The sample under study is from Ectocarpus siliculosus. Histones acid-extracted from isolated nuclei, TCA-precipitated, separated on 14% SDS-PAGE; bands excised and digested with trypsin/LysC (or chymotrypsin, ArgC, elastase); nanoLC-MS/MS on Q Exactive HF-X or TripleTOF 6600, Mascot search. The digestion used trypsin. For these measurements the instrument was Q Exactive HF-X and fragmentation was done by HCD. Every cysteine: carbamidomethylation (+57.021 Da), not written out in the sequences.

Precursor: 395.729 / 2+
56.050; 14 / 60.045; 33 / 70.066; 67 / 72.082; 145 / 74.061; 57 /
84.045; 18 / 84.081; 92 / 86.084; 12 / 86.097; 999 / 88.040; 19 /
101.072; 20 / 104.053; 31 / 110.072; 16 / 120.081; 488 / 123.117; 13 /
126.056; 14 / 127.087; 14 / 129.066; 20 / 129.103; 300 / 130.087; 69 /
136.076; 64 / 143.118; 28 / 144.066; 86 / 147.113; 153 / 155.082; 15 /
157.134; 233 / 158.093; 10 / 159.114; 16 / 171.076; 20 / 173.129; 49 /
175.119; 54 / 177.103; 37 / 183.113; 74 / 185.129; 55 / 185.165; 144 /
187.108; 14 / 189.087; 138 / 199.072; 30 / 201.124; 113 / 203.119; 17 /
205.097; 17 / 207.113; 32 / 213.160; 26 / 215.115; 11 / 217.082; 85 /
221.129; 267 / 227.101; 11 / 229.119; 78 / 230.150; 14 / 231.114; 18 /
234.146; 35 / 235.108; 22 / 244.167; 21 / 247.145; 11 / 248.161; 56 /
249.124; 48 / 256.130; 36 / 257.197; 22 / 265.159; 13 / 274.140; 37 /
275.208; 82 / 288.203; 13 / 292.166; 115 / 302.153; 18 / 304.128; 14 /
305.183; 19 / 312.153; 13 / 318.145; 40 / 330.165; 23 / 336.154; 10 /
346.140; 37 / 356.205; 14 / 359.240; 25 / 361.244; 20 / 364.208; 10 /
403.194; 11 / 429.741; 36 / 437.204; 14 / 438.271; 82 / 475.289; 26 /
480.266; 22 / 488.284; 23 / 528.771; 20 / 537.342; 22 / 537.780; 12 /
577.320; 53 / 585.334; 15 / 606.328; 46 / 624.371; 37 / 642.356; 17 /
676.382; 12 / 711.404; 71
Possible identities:
1. AIMGLASK 98%
Modified residues: none; Share of listed intensity explained: 39%; Backbone bonds with an ion: 5 of 7; Source protein: Predicted mitochondrial protein (Esi_0057_0051, D7G4I1); Measured neutral mass: 789.443 Da; Order not shown by the fragments: A1-I2, G4-L5
Annotation:
imm S: 60.045
imm K-NH3: 84.081
imm L/I: 86.097
imm M: 104.053
y1-H2O: 129.103
y1-NH3: 130.087
y1: 147.113
a2: 157.134
b2: 185.129
y4-NH3++: 201.124
y2: 234.146
y3: 305.183
y5: 475.289
y6: 606.328
Further peaks fit a co-eluting peptide: FGPEAIR, 2+, precursor 395.22. Ions: y1 175.119, b2 205.097, y2 288.203, b3 302.153, y3 359.240, y4 488.284, y5 585.334, y6 642.356